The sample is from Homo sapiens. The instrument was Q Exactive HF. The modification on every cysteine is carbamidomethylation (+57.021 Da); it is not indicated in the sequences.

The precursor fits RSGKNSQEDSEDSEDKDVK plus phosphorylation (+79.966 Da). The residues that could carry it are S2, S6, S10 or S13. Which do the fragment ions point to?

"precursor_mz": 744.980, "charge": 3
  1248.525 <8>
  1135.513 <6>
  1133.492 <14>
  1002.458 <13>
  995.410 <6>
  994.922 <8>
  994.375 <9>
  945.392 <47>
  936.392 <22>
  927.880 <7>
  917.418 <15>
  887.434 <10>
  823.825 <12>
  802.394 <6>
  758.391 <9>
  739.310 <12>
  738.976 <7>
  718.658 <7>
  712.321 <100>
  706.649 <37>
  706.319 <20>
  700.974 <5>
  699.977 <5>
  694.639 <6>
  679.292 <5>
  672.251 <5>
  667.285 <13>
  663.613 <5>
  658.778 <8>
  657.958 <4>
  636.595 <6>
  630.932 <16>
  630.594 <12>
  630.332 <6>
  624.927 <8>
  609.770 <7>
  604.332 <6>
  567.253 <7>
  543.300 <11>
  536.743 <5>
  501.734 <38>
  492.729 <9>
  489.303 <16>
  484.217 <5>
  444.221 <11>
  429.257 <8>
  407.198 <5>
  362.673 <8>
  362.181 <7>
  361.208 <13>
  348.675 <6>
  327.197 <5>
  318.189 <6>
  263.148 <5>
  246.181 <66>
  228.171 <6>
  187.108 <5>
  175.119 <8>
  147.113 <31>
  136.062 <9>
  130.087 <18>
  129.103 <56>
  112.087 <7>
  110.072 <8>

The modification resides on S13; written in full, RSGKNSQEDSEDS[Phospho]EDKDVK. Take b11++ at 609.770 and b12++ at 667.285: this evidence fits S13 and not S10. The ions b9++ at 501.734, b12++ at 667.285 and b9 at 1002.458 fit S13 and not S6. A modification at S13 accounts for b9++ at 501.734, b12++ at 667.285 and b9 at 1002.458, whereas one at S2 does not.

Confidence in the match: firm
What each peak is:
y1	147.113
y2	246.181
y3	361.208
y4	489.303
y5	604.332
b4	429.257
b5	543.300
b6	630.332
b7	758.391
b8	887.434
b8++	444.221
b9	1002.458
b9++	501.734
b11++	609.770
b12++	667.285
b17++	994.375
y1-H2O	129.103
y1-NH3	130.087
y2-H2O	228.171
y7-H3PO4	802.394
y8-H3PO4	917.418
y10-H3PO4	1133.492
y10-H3PO4++	567.253
y11-H3PO4	1248.525
b5-H2O++	263.148
b9-H2O++	492.729
b15-H3PO4++	823.825
b17-H3PO4++	945.392
b18-H3PO4++	994.922
parent-H3PO4+++	712.321
parent-H2O+++	738.976
parent-NH3+++	739.310
imm(R-NH3)	112.087
b18-H3PO4++ isotope	995.410